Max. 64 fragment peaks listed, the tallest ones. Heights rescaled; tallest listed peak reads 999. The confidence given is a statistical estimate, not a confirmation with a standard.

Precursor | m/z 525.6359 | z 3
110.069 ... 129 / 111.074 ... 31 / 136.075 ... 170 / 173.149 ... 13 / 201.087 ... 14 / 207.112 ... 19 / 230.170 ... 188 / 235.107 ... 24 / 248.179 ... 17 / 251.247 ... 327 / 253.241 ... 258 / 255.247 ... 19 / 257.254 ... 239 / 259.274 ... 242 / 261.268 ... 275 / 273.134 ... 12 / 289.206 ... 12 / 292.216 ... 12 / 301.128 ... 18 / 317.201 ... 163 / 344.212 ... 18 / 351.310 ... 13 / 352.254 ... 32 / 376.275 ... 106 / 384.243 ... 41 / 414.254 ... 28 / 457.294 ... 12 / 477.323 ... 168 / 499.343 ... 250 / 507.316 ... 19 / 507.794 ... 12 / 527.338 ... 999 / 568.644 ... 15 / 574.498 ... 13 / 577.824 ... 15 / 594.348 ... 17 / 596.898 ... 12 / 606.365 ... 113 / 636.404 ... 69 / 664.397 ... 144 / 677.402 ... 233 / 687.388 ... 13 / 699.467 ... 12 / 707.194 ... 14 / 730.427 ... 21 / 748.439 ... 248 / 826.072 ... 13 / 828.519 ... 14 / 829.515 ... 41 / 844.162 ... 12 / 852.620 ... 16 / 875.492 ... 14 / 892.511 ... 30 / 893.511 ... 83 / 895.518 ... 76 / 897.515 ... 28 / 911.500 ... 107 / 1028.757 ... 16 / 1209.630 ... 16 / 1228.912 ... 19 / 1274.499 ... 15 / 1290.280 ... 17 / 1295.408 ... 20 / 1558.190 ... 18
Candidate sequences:
- (tmt)-SPLHYAAETK(tmt)	99%
Modifications: a TMT 6/10/11-plex tag on the N-terminus and a TMT 6/10/11-plex tag on K10; Error: -0.7 ppm; Explained intensity: 58%; Cleavages seen: 9 of 9; Protein: Uncharacterized protein (MGAL_10B005399, A0A8B6FD06); Location: 433-442; Species: Mytilus galloprovincialis; Measured neutral mass: 1573.886 Da; Order taken from the database: none
What each peak is:
m/z 136.08: imm Y
m/z 201.09: int(AE)
m/z 207.11: int(YA-CO)
m/z 230.17: intact tag
m/z 235.11: int(YA)
m/z 273.13: int(HY-CO)
m/z 289.21: a1
m/z 301.13: int(HY)
m/z 317.20: b1
m/z 376.28: y1
m/z 414.25: b2
m/z 477.32: y2
m/z 499.34: a3
m/z 527.34: b3
m/z 606.37: y3
m/z 636.40: a4
m/z 664.40: b4
m/z 677.40: y4
m/z 730.43: y5-H2O
m/z 748.44: y5
m/z 911.50: y6

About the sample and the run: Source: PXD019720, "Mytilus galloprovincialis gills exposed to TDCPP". The origin of the sample is Mytilus galloprovincialis. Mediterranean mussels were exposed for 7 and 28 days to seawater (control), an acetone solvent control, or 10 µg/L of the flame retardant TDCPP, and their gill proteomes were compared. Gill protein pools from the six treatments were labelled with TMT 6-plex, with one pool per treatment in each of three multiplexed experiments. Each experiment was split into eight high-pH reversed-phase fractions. Sample conditions: run type: fraction series; material: gills; mixed conditions: control, solvent control (acetone) and TDCPP 10 µg/L at 7 and 28 days; extract: high pH reversed-phase peptide fraction; fraction: fraction 7. Protease: trypsin. Instrument: LTQ Orbitrap Elite.